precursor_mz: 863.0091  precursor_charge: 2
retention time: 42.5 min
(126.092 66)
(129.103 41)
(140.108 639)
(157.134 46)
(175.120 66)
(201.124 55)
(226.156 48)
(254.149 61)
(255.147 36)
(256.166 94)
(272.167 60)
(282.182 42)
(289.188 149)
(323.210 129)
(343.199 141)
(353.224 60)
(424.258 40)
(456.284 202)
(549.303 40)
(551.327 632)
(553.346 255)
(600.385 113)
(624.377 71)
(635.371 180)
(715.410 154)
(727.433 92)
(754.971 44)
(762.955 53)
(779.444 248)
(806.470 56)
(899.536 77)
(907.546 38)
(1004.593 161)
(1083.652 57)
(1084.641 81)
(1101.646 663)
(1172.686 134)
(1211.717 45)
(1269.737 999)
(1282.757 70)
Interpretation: LSAK(+56.03)PAPPKPEPK(+56.03)PR [90%]
PTMs: propionylation on K4 and propionylation on K13; Molecular formula: C80H133N21O21; Error: +3.0 ppm; Share of listed intensity explained: 76%; Backbone bonds with an ion: 11 of 14; Protein's organism: Homo sapiens; Measured neutral mass: 1724.004 Da
Fragment assignments:
(126.092 66) none
(129.103 41) none
(140.108 639) none
(157.134 46) none
(175.120 66) y1
(201.124 55) b2
(226.156 48) internal-PK
(254.149 61) b3-H2O
(255.147 36) y2-NH3
(256.166 94) internal-AK(+56.03)
(272.167 60) y2
(282.182 42) internal-K(+56.03)P
(289.188 149) none
(323.210 129) internal-PPK
(343.199 141) internal-SAK(+56.03)
(353.224 60) none
(424.258 40) internal-AK(+56.03)PA
(456.284 202) b4
(549.303 40) internal-PPKPE
(551.327 632) y9^2
(553.346 255) y4
(600.385 113) none
(624.377 71) b6
(635.371 180) b12^2
(715.410 154) none
(727.433 92) b13^2
(754.971 44) none
(762.955 53) y13^2
(779.444 248) y6
(806.470 56) y14^2
(899.536 77) none
(907.546 38) y7
(1004.593 161) y8
(1083.652 57) y9-H2O
(1084.641 81) y9-NH3
(1101.646 663) y9
(1172.686 134) b11
(1211.717 45) none
(1269.737 999) b12
(1282.757 70) none

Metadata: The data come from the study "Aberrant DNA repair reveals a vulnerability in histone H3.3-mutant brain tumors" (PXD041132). The biological source of the sample is Homo sapiens. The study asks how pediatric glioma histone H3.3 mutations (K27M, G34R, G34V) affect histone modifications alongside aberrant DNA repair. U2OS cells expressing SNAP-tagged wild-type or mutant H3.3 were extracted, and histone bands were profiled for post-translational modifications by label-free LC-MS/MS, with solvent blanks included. Experimental condition: strain: U2OS; material: cells (histone gel bands from total extract). Protease: trypsin. Fragmentation by HCD; spectra measured on Q Exactive HF.